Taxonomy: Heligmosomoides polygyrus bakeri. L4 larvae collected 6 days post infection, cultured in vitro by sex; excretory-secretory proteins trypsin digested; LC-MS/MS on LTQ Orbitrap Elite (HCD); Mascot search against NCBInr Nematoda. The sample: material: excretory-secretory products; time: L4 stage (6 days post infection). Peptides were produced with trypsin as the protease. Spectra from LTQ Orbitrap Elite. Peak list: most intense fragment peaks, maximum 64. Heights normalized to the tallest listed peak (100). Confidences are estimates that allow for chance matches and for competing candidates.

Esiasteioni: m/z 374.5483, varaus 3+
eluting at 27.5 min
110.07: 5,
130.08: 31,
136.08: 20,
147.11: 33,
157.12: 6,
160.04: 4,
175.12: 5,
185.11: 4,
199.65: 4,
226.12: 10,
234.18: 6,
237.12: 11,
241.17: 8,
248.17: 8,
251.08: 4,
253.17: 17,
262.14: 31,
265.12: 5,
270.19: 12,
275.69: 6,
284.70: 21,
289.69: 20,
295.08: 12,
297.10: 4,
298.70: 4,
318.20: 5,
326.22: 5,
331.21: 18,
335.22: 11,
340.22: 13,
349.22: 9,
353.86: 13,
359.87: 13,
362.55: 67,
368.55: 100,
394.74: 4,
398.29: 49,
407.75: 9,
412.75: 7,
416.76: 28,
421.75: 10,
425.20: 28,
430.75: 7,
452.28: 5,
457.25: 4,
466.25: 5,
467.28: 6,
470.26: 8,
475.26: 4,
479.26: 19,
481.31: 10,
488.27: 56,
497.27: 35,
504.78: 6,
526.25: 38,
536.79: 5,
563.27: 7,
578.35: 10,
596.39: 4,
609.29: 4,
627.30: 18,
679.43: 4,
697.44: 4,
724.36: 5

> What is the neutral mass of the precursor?
1120.623 Da [(m/z − 1.00728) × 3].

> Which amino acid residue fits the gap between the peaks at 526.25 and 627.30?
The residue mass of threonine (T) is 101.05, which matches the gap of 101.05.

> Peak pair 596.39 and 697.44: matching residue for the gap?
The interval measures 101.05 and matches threonine (T), residue mass 101.05.

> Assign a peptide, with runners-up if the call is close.
LRKPTTYDK - confident, 99%

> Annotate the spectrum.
{"130.08": "y1-NH3", "136.08": "immonium Y", "147.11": "y1", "199.65": "b3 2+", "237.12": "TY-CO internal", "248.17": "b4 2+", "253.17": "b2-NH3", "262.14": "y2", "265.12": "TY internal", "270.19": "b2", "289.69": "b5-H2O 2+", "298.70": "b5 2+", "340.22": "b6-H2O 2+", "349.22": "b6 2+", "368.55": "p-H2O 3+", "398.29": "b3", "421.75": "b7-H2O 2+", "425.20": "y3", "430.75": "b7 2+", "479.26": "b8-H2O 2+", "488.27": "b8 2+", "504.78": "y8 2+", "526.25": "y4", "596.39": "b5", "609.29": "y5-H2O", "627.30": "y5", "679.43": "b6-H2O", "697.44": "b6", "724.36": "y6"}

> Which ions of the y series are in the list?
y1, y2, y3, y4, y5, y6 and y8.